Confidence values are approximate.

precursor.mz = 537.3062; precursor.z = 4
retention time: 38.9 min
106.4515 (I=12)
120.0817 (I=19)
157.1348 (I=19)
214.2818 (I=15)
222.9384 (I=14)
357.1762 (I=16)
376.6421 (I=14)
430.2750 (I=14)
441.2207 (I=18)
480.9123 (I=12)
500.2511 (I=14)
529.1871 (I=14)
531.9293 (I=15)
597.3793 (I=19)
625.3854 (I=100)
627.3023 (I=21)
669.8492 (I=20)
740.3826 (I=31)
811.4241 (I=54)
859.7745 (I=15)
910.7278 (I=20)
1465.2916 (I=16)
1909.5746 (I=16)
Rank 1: ILRGNALAALENVALWHER (confidence 90%)
Mods: none
Formula: C96H156N30O26
Share of listed intensity explained: 47%
Backbone bonds with an ion: 5 of 18
From protein: Adenylosuccinate lyase (SAMN02745219_02436, A0A1M6IVM6)
Annotation: b6 (625.3854), y6 (811.4241), y5 (740.3826), y4 (627.3023), y3 (441.2207), internal LEN (357.1762)

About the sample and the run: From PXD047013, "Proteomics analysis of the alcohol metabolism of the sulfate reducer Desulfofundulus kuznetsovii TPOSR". Organism of origin: Desulfofundulus sp. TPOSR. Enzymatic digestion was performed using trypsin. Instrument and fragmentation method: Orbitrap Exploris 480, HCD.